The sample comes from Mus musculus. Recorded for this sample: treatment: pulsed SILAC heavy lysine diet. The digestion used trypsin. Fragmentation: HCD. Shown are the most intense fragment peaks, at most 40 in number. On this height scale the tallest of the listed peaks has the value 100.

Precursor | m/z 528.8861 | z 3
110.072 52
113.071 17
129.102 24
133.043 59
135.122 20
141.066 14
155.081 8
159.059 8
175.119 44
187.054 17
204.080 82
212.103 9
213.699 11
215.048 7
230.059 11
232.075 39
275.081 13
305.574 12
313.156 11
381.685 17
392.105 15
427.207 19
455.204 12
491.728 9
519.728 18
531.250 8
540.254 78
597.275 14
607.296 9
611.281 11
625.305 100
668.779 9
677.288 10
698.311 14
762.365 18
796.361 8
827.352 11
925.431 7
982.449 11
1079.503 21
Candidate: C[+57.0215]AC[+57.0215]NPGYHPTHDR
Estimated probability: 99%
Could also be: none found
Mods: carbamidomethylation on C1 and carbamidomethylation on C3 | Matched intensity: 77% | Peptide ends: one end was not made by the enzyme | Residues the ladder does not order: C1-A2, P9-T10, H11-D12
Matched peaks: {"110.072": "imm H", "133.043": "a1", "155.081": "internal-PG", "175.119": "y1", "204.080": "a2", "212.103": "internal-NP", "232.075": "b2", "275.081": "internal-C[+57.0215]N", "313.156": "y5²⁺", "381.685": "y6²⁺", "392.105": "b3", "427.207": "y3", "455.204": "internal-PGYH", "491.728": "y8²⁺", "531.250": "y9-H2O²⁺", "540.254": "y9²⁺", "597.275": "y10²⁺", "607.296": "y5-H2O", "625.305": "y5", "668.779": "y11-NH3²⁺", "677.288": "y11²⁺", "762.365": "y6", "925.431": "y7", "982.449": "y8", "1079.503": "y9"}